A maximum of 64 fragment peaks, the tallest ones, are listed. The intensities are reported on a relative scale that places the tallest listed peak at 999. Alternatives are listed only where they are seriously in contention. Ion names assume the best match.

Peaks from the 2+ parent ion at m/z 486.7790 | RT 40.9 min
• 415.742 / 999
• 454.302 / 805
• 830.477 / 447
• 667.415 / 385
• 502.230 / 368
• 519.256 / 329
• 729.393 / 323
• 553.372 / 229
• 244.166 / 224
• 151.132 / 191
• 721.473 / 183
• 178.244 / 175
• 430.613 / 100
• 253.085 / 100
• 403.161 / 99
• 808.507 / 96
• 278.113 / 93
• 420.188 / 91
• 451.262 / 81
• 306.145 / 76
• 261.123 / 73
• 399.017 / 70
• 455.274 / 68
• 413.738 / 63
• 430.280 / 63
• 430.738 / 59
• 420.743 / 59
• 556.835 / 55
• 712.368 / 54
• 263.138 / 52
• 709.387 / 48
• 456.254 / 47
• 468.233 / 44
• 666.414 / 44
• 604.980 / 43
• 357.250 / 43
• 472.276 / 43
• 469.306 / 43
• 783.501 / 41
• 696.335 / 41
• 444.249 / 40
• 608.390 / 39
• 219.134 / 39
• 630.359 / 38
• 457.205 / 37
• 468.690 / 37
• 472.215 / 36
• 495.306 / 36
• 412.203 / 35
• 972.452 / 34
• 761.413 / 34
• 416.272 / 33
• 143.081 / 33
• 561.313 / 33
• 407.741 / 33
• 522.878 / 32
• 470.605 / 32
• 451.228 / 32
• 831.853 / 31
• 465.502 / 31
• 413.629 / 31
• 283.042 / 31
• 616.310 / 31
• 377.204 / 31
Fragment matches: [(244.17, "y2 +PK"), (357.25, "y3 +L"), (454.30, "y4 +P"), (553.37, "y5 +V"), (667.42, "y6 +N"), (830.48, "y7 +Y"), (415.74, "y7^2"), (451.26, "y8^2 +A"), (143.08, "b2 +AA"), (306.15, "b3 +Y"), (420.19, "b4 +N"), (519.26, "b5 +V"), (616.31, "b6 +P"), (729.39, "b7 +L"), (403.16, "b4-NH3"), (502.23, "b5-NH3"), (712.37, "b7-NH3"), (278.11, "int. YN")]
Proposed sequence: AAYNVPLPK
Match probability: 0.99
Modifications: none
Formula: C46H73N11O12
Calculated mass: 971.5440 Da
Matched intensity: 65%
Bonds covered: 7 of 8
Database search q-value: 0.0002
Taxon: Homo sapiens
Measured neutral mass: 971.543 Da
Order not fixed by the main ion series: P8-K9

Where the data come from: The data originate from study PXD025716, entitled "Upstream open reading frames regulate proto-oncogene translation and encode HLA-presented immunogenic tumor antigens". Sampled organism(s): Homo sapiens. Sample details: material: CD34-enriched hematopoietic progenitor cells from mobilized blood; clinical group: benign (no hematological malignancy); extract: HLA class I peptides (W6/32 immunoaffinity); method: nano-LC-MS/MS, Orbitrap Fusion Lumos, CID, positive. Digestion: none; peptides measured without protease treatment. Acquired with CID fragmentation.